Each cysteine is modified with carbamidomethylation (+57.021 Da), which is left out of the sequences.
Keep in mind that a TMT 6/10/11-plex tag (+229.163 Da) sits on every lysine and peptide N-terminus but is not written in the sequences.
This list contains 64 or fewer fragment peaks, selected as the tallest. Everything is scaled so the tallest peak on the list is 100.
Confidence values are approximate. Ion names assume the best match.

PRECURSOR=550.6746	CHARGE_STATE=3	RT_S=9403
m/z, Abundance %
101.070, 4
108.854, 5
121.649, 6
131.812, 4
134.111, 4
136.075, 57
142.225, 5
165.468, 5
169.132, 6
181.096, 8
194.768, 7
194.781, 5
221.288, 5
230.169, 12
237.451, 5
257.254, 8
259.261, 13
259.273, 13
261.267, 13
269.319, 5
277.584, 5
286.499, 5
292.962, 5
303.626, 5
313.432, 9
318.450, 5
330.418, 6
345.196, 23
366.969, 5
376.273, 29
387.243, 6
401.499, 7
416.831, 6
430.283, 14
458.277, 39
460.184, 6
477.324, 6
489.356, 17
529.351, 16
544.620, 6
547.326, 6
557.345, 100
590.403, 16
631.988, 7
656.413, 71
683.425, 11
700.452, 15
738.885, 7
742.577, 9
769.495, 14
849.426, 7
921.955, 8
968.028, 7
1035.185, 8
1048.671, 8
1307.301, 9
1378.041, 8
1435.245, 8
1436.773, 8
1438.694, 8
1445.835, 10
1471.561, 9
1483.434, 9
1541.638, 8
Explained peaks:
101.070 immonium Q
136.075 immonium Y
230.169 tag ion
345.196 b1
376.273 y1
430.283 a2
458.277 b2
489.356 y2
529.351 a3
557.345 b3
590.403 y3
656.413 b4
700.452 y4-H2O
769.495 b5
Best match: DIVVLYQTLK
Confidence: 0.99
Monoisotopic mass: 1649.0169 Da; Mass error: -9.1 ppm; Share of listed intensity explained: 55%; Bond coverage: 8 of 9; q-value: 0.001; Source protein: 26S proteasome non-ATPase regulatory subunit 8 (MGAL_10B056251, A0A8B6CYZ6); Location: 6-15; Precursor neutral mass: 1649.002 Da

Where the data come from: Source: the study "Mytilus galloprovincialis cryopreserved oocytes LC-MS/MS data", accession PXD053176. Origin (species): Mytilus galloprovincialis. Sample conditions: material: oocytes; multiplexed conditions: seawater control, DMSO 1.5 M, ethylene glycol 1.5 M, each cryoprotectant with flash freezing or monitored slow freezing; fraction: 7. Digestion of the proteins employed trypsin. MS used: LTQ Orbitrap Elite.